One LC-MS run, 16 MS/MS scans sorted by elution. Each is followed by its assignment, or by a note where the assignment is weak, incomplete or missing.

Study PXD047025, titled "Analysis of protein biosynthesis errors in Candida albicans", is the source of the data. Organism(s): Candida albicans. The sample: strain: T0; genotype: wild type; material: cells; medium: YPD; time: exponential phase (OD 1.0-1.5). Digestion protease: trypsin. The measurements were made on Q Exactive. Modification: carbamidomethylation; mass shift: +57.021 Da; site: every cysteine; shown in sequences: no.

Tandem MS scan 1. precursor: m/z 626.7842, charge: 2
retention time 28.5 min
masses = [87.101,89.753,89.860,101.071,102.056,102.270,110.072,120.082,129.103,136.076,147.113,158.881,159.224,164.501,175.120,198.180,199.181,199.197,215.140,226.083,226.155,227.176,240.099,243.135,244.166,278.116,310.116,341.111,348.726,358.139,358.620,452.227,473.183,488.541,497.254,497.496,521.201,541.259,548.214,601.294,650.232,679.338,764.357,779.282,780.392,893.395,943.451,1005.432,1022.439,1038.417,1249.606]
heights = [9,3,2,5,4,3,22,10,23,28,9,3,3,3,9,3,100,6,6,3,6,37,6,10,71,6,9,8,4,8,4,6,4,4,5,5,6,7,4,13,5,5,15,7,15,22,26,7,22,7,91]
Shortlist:
- DGHYEEALYR	fairly confident
Share of listed intensity explained: 17%
Bond coverage: 3 of 9
Organism: Candida albicans
Fragment matches: immonium E 102.06, immonium H 110.07, immonium Y 136.08, y1 175.12, b3 310.12, b4 473.18, y6 780.39, y7 943.45

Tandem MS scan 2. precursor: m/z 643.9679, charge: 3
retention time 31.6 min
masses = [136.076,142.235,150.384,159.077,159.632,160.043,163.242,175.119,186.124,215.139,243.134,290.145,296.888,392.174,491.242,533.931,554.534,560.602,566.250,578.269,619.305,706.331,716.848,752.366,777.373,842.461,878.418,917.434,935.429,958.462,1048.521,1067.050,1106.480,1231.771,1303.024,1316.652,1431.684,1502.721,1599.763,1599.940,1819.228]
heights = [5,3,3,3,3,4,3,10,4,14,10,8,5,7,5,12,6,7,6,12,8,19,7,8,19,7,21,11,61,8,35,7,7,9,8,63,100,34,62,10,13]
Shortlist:
- ESNPADGRENLQSIEDR	fairly confident
Share of listed intensity explained: 50%
Bond coverage: 7 of 16
Organism: Candida albicans
Fragment matches: y1 175.12, int IE-CO 215.14, int IE 243.13, y2 290.15, y14(3+) 533.93, y5 619.31, y11 1316.65, y12 1431.68, y13 1502.72, y14 1599.76

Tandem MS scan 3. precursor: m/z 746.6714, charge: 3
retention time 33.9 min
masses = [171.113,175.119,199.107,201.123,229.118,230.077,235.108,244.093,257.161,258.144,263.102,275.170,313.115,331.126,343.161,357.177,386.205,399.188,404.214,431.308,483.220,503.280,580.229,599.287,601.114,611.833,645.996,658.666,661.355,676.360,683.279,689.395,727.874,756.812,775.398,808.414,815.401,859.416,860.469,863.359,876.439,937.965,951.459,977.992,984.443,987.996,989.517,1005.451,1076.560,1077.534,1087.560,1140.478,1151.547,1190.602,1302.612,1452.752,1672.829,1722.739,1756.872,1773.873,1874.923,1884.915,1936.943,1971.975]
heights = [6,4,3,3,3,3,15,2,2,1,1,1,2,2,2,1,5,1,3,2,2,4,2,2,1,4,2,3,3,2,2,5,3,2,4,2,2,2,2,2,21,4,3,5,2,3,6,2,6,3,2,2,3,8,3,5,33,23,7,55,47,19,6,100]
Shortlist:
- VESSIPIEQDKTDSECGMGR	fairly confident
Share of listed intensity explained: 9%
Bond coverage: 6 of 19
Organism: Candida albicans
Fragment matches: y1 175.12, a2 201.12, b2 229.12, y5 580.23, y12-H2O(2+) 683.28, y13(2+) 756.81, y18(2+) 1005.45, y10 1140.48, y15 1722.74
Likely also present: GIENSITNSAVEQK, 2+, precursor 745.38. Ions: b2 171.11, y2 275.17, y3 404.21, y4 503.28, y6 661.36, y7 775.40, y8 876.44, y10 1076.56, y11 1190.60

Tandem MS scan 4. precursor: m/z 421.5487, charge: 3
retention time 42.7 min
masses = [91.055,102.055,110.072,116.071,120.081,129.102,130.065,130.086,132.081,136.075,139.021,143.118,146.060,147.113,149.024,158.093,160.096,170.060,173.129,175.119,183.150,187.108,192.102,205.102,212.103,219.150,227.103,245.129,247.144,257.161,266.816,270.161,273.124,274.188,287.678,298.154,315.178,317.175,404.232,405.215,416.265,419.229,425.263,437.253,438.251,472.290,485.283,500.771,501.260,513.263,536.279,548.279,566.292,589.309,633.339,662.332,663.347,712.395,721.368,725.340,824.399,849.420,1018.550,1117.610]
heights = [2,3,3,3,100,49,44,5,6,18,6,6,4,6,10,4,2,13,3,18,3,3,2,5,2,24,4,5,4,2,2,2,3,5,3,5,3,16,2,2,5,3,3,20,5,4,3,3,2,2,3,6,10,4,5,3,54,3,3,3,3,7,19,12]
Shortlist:
- WKWEPNQFK	fairly confident
Share of listed intensity explained: 35%
Bond coverage: 5 of 8
Organism: Candida albicans
Fragment matches: immonium E 102.06, immonium F 120.08, y1-H2O 129.10, y1-NH3 130.09, y1 147.11, b2(2+) 158.09, b2-NH3 298.15, b2 315.18, y5(2+) 317.18, y3-H2O 404.23, y3-NH3 405.22, b3 501.26, y4 536.28, y5 633.34

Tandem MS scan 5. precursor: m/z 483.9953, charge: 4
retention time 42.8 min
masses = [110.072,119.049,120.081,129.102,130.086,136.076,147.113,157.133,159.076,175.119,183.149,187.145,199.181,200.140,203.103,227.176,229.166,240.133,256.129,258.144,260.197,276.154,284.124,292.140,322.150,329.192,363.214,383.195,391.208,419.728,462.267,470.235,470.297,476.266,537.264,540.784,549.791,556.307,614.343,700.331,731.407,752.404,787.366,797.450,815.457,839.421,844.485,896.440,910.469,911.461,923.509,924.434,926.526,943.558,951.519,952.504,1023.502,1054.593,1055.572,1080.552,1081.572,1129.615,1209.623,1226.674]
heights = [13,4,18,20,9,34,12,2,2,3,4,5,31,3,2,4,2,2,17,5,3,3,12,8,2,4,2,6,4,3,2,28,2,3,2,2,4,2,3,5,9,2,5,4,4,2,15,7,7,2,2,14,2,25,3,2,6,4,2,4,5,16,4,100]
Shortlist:
- RTPDYPGHVPLYNFEK	confident
Share of listed intensity explained: 37%
Bond coverage: 8 of 15
Organism: Candida albicans
Fragment matches: immonium H 110.07, immonium F 120.08, y1-H2O 129.10, y1-NH3 130.09, immonium Y 136.08, y1 147.11, y2-H2O 258.14, y2 276.15, int PGH 292.14, int PGHV 391.21, b4 470.24, y4 537.26, y5 700.33, b7 787.37, a8 896.44, y7 910.47, b8 924.43, b9 1023.50

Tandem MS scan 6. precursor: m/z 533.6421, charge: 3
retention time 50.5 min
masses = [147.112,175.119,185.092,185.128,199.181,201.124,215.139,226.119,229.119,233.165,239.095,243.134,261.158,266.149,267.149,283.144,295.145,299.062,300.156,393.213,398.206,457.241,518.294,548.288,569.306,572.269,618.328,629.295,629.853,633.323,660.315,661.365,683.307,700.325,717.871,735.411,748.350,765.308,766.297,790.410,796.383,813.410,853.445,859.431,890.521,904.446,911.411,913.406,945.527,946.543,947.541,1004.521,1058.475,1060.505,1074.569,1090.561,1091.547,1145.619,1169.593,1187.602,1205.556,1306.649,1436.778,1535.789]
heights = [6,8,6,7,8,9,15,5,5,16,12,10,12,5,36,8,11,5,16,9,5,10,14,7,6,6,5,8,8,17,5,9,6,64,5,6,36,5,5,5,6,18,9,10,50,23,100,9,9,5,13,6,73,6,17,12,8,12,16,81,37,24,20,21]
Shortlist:
- LAGVLAESDDVILKR	fairly confident
Share of listed intensity explained: 6%
Bond coverage: 6 of 14
Organism: Candida albicans
Fragment matches: y1 175.12, b2 185.13, y11(2+) 629.85, y8 945.53, y9 1074.57, y10 1145.62
Likely also present: AGKAEQDLLFFYDDNKEK, 4+, precursor 533.51. Ions: y1 147.11, b5 457.24, y4 518.29, y5 633.32, b7 700.33, y6 748.35, b8 813.41, y7 911.41, y8 1058.48

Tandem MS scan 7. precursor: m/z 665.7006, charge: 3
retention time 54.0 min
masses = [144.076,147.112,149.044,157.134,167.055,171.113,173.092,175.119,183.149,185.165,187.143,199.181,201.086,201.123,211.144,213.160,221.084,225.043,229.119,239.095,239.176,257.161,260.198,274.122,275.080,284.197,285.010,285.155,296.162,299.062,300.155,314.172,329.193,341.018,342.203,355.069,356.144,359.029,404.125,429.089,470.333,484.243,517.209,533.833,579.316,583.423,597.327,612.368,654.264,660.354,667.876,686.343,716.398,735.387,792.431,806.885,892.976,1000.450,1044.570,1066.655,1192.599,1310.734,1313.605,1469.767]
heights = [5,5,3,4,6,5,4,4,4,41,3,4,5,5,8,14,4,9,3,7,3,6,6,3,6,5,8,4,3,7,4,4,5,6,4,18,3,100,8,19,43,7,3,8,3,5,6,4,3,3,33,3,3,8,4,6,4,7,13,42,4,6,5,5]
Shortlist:
- LVEALCNEPEEKIPLIK	confident
Share of listed intensity explained: 38%
Bond coverage: 10 of 16
Organism: Candida albicans
Fragment matches: y1 147.11, a2 185.17, y3(2+) 187.14, b2 213.16, y2 260.20, int EAL-H2O 296.16, int VEA 300.16, int EAL 314.17, b3 342.20, int EPE 356.14, int CNE 404.13, y4 470.33, int PEEK 484.24, int LCNE 517.21, y9(2+) 533.83, y5 583.42, int PEEKI 597.33, b6 686.34, y12(2+) 735.39, y9 1066.66, y12 1469.77

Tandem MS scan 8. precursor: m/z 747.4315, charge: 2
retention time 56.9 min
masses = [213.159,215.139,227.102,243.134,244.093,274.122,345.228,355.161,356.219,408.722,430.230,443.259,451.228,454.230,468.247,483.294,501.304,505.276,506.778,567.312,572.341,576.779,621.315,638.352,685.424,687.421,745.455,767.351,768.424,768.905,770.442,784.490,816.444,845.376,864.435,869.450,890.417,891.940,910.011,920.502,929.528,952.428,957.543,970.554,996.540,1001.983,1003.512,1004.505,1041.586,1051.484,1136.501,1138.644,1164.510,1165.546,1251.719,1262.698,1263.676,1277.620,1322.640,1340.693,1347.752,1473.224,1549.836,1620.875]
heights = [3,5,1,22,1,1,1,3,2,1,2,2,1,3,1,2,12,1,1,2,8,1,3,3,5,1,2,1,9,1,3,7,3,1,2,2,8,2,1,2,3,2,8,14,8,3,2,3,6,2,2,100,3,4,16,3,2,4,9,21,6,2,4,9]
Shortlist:
- IEIPAGEVIAPGSIK	confident
Share of listed intensity explained: 58%
Bond coverage: 9 of 14
Organism: Candida albicans
Fragment matches: int VI 213.16, a2 215.14, b2 243.13, int PAGE 355.16, b3 356.22, int PAGEV 454.23, y5-H2O 483.29, y5 501.30, int PAGEVI 567.31, y6 572.34, y7 685.42, y8 784.49, y10 970.55, y11 1041.59, y12 1138.64, y13 1251.72, b14 1347.75

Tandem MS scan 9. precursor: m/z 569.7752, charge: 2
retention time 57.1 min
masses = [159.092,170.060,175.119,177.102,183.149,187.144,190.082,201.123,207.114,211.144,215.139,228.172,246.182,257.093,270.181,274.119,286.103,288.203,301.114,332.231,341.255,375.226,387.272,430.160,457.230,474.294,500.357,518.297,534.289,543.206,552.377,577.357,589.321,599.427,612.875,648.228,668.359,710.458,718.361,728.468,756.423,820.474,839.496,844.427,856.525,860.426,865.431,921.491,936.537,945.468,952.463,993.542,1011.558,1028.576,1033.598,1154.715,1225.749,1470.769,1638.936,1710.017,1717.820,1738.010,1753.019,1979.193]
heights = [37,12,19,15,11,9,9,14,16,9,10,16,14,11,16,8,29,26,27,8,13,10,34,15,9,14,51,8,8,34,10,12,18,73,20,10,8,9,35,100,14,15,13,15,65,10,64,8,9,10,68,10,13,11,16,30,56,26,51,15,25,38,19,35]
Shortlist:
- WSFEDVEVK	confident
Share of listed intensity explained: 20%
Bond coverage: 7 of 8
Organism: Candida albicans
Fragment matches: immonium W 159.09, y2-H2O 228.17, y2 246.18, b2 274.12, y3 375.23, y4 474.29, y5 589.32, y6 718.36, y7 865.43, y8 952.46

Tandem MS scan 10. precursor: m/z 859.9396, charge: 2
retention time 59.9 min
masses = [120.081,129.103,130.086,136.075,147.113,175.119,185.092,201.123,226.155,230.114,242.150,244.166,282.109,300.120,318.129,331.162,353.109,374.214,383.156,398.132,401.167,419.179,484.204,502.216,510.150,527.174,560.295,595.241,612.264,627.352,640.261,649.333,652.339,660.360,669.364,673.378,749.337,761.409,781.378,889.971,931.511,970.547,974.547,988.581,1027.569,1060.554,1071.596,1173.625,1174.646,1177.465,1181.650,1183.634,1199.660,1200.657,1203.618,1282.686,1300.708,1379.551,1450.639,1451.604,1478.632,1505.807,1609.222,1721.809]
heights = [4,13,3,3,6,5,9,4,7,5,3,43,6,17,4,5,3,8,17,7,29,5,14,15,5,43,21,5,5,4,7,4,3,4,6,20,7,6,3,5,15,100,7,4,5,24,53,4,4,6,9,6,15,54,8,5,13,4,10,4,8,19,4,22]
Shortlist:
- (+42.01)-SSTTTQTPTVLWAQR	confident
Share of listed intensity explained: 43%
Bond coverage: 9 of 14
Organism: Candida albicans
Fragment matches: y1 175.12, int TV 201.12, int TQ 230.11, b3-H2O 300.12, b3 318.13, int TTQ 331.16, y3 374.21, b4-H2O 401.17, b4 419.18, b5-H2O 502.22, y4 560.30, y5 673.38, b7 749.34, y8 970.55, y9 1071.60, y10-H2O 1181.65, y10 1199.66, y11-H2O 1282.69, y11 1300.71
Likely also present: QGDNEIEGLTDTTVPK, 2+, precursor 858.92. Ions: y1 147.11, y2 244.17, y6 660.36, y7 761.41, y9 931.51, y10 1060.55

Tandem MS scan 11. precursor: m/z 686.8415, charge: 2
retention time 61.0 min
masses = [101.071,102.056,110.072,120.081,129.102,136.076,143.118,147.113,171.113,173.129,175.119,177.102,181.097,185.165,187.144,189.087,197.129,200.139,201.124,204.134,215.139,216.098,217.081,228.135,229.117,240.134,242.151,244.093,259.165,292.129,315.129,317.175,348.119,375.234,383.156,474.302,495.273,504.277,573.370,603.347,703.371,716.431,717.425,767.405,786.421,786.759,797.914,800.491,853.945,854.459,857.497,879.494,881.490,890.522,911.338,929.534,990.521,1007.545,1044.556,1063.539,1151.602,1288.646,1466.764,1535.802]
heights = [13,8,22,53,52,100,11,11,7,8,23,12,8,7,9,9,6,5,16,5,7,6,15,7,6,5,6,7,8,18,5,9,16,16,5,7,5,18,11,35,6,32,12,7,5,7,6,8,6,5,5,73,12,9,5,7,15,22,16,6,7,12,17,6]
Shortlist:
- DSYQYLVESIR	confident
Share of listed intensity explained: 42%
Bond coverage: 7 of 10
Organism: Candida albicans
Fragment matches: immonium Q 101.07, immonium E 102.06, immonium Y 136.08, y1 175.12, b3-H2O 348.12, y3 375.23, y8-H2O(2+) 495.27, y4 504.28, y5 603.35, y6 716.43, y7 879.49, y8-NH3 990.52, y8 1007.55

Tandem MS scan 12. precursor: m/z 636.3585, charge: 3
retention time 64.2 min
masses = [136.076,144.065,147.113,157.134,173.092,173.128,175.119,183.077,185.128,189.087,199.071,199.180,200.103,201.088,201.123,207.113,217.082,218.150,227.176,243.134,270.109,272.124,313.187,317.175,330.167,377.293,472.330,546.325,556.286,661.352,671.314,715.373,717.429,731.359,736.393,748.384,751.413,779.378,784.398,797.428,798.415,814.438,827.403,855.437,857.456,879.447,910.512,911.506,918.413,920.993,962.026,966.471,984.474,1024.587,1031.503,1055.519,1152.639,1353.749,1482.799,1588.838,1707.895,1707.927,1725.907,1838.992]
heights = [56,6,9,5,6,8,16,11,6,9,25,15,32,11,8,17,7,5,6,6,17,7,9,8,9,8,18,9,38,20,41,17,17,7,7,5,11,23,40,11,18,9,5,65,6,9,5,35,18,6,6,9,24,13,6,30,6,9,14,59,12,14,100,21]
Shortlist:
- AQLIESLEILHNAGVTAK	fairly confident
Share of listed intensity explained: 10%
Bond coverage: 8 of 17
Organism: Candida albicans
Fragment matches: y1 147.11, b2-NH3 183.08, b2 200.10, y2-NH3 201.12, y2 218.15, b3 313.19, y6 546.33, b14-H2O(2+) 736.39, y8 797.43, y9 910.51, y11 1152.64
Likely also present: DTAEAIDFFSR, 2+, precursor 636.30. Ions: y1 175.12, b2 217.08, y4 556.29, y5 671.31, y6 784.40, y7 855.44, y8 984.47, y9 1055.52

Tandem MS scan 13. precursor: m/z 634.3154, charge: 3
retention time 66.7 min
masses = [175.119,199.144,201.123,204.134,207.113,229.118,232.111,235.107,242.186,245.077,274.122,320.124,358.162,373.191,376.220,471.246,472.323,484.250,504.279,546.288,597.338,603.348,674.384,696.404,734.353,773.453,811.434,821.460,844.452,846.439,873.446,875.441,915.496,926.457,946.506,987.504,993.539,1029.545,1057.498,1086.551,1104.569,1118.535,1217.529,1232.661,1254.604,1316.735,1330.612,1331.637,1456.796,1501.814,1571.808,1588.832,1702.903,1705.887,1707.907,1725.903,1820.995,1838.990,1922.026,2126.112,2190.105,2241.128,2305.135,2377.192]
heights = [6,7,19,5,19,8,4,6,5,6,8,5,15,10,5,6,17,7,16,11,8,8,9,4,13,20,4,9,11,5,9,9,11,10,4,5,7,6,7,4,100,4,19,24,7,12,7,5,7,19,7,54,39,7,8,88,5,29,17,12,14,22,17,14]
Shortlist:
- VVLCVLCMDDVIEAHK	fairly confident
Share of listed intensity explained: 8%
Bond coverage: 9 of 15
Organism: Candida albicans
Fragment matches: b2 199.14, y4 484.25, y5 597.34, y6 696.40, y7 811.43, y8 926.46, y9 1057.50, y10 1217.53, y11 1330.61

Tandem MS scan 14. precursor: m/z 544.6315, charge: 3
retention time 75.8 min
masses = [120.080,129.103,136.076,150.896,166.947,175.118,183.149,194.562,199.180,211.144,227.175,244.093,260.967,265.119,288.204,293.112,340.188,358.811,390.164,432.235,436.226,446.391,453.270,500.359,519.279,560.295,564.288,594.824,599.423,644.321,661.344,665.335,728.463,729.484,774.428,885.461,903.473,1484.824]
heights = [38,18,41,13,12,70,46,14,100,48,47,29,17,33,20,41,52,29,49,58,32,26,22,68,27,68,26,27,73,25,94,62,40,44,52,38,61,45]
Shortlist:
- IIYEPLELTQAWR	confident
Share of listed intensity explained: 61%
Bond coverage: 8 of 12
Organism: Candida albicans
Fragment matches: immonium Y 136.08, y1 175.12, int PL-CO 183.15, a2 199.18, int PL 211.14, b2 227.18, int YE-CO 265.12, int YE 293.11, int EPL 340.19, int YEP 390.16, y3 432.24, int PLEL 453.27, b4 519.28, y4 560.30, y5-NH3 644.32, y5 661.34, y6 774.43, y7-H2O 885.46, y7 903.47

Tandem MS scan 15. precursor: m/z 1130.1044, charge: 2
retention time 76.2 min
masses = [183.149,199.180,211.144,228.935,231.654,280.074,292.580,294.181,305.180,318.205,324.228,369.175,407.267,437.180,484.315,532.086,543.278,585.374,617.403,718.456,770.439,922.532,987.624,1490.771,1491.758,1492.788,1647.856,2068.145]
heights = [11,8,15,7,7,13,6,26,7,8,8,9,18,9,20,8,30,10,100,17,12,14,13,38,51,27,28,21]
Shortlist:
- ILKEEGVGSFYNGFTPILFK	fairly confident
Share of listed intensity explained: 51%
Bond coverage: 7 of 19
Organism: Candida albicans
Fragment matches: int PI-CO 183.15, a2 199.18, int PI 211.14, y2 294.18, int PIL 324.23, y3 407.27, b4 484.32, y5 617.40, y6 718.46, y8 922.53, y13 1490.77

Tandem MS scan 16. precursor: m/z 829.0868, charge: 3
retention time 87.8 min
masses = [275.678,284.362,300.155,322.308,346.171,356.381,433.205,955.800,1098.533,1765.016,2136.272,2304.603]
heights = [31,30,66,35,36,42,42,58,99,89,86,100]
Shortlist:
- LADLIEENAELLAQIETWDNGK	tentative
Fragment matches: b3 300.16, y4 433.21, b10 1098.53